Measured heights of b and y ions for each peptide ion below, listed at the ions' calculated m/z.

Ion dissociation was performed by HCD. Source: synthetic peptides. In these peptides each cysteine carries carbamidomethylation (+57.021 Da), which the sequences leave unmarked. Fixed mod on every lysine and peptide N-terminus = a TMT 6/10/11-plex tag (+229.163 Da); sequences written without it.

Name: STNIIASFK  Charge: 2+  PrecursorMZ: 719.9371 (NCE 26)
317.202 35 b1
376.276 43 y1
418.250 24 b2
523.344 22 y2
532.293 49 b3
610.376 67 y3
645.377 88 b4
681.413 93 y4
758.461 81 b5
794.497 100 y5
829.498 46 b6
907.581 23 y6
916.530 26 b7
1021.624 27 y7
1063.599 17 b8
1122.672 24 y8

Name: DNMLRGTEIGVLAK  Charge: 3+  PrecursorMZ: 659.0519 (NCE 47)
345.197 54 b1
376.276 100 y1
447.313 85 y2
459.240 58 b2
560.397 49 y3
573.792 28 b8(2+)
590.281 71 b3
658.845 52 b10(2+)
659.465 8 y4
693.438 5 y11(2+)
703.365 37 b4
708.379 18 b11(2+)
716.487 35 y5
815.979 9 y13(2+)
829.571 9 y6
958.613 6 y7
1146.578 7 b8
1316.683 8 b10

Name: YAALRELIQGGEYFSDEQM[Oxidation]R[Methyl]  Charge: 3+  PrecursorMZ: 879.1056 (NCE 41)
189.135 83 y1
393.234 36 b1
402.750 21 b5(2+)
464.271 37 b2
467.271 26 b6(2+)
523.813 20 b7(2+)
535.308 72 b3
580.355 15 b8(2+)
644.385 17 b9(2+)
648.392 36 b4
672.896 10 b10(2+)
701.406 24 b11(2+)
765.927 100 b12(2+)
847.459 41 b13(2+)
920.993 10 b14(2+)
933.536 8 b6
1022.023 44 b16(2+)
1046.620 7 b7
1086.544 8 b17(2+)
1159.704 13 b8
1287.762 8 b9

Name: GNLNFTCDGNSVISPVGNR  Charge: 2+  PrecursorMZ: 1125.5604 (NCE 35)
175.119 22 y1
287.192 14 b1
289.162 3 y2
346.183 10 y3
401.235 39 b2
514.319 21 b3
542.305 23 y5
628.362 46 b4
629.337 37 y6
742.421 14 y7
775.430 23 b5
841.489 9 y8
876.478 17 b6
928.521 11 y9
1036.508 8 b7
1099.585 100 y11
1151.535 48 b8
1208.557 5 b9
1214.612 12 y12
1322.600 10 b10
1374.643 14 y13
1409.632 12 b11
1475.691 19 y14
1508.700 11 b12
1621.784 10 b13
1622.759 18 y15
1736.802 11 y16

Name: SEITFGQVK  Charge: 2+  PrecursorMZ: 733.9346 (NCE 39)
317.202 28 b1
376.276 75 y1
446.245 100 b2
475.344 32 y2
559.329 44 b3
603.403 11 y3
807.493 29 y5
864.466 20 b6
908.540 29 y6
992.525 28 b7
1021.624 9 y7
1091.593 11 b8
1150.667 5 y8

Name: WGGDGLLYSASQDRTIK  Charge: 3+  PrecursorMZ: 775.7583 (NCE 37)
373.758 100 y4(2+)
376.276 72 y1
416.250 44 b1
431.271 6 y5(2+)
473.271 11 b2
489.360 22 y2
530.292 11 b3
538.817 6 y7(2+)
574.335 6 y8(2+)
590.407 39 y3
617.851 11 y9(2+)
645.319 83 b4
699.383 17 y10(2+)
702.341 33 b5
746.509 17 y4
755.925 11 y11(2+)
815.425 67 b6
840.978 78 y13(2+)
868.434 6 b14(2+)
927.002 11 y15(2+)
928.509 44 b7
955.513 44 y16(2+)
1091.572 11 b8
1147.663 6 y8
1234.695 17 y9
1397.759 11 y10

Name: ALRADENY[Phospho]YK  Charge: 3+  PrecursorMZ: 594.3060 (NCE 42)
285.700 18 b3(2+)
301.207 17 b1
321.218 4 b4(2+)
376.276 70 y1
378.732 100 b5(2+)
414.291 18 b2
443.253 14 b6(2+)
500.275 19 b7(2+)
539.339 39 y2
570.393 3 b3
621.789 11 b8(2+)
641.430 3 b4
703.321 3 b9(2+)
740.855 2 y9(2+)
756.457 8 b5
782.369 10 y3
885.499 2 b6
896.412 4 y4
999.542 2 b7
1025.454 2 y5

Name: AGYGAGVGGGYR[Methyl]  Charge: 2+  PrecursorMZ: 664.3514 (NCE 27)
189.135 98 y1
301.207 100 b1
358.229 42 b2
521.292 49 b3
523.262 30 y5
578.314 21 b4
649.351 53 b5
679.352 23 y7
706.372 29 b6
805.441 61 b7
807.411 61 y9
970.474 25 y10
976.505 38 b10
1027.496 81 y11
1139.568 66 b11

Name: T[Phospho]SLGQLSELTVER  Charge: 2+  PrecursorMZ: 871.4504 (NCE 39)
175.119 100 y1
304.162 12 y2
403.230 14 y3
411.184 26 b1
498.216 7 b2
504.278 18 y4
611.300 9 b3
617.362 42 y5
668.322 5 b4
746.404 12 y6
796.380 16 b5
833.436 30 y7
909.464 3 b6
946.520 23 y8
1074.579 9 y9
1125.539 3 b8
1131.600 44 y10
1244.684 17 y11
1331.717 41 y12

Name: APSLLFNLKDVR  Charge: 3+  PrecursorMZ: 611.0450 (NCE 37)
175.119 15 y1
274.187 100 y2
301.207 25 b1
389.214 1 y3
485.292 4 b3
560.837 1 y7(2+)
598.376 11 b4
617.379 1 y8(2+)
711.460 8 b5
717.438 1 y10(2+)
721.960 3 b9(2+)
765.964 18 y11(2+)
779.474 50 b10(2+)
829.008 3 b11(2+)
858.529 2 b6
859.556 1 y5
972.572 1 b7
973.599 2 y6
1120.668 2 y7
1233.752 1 y8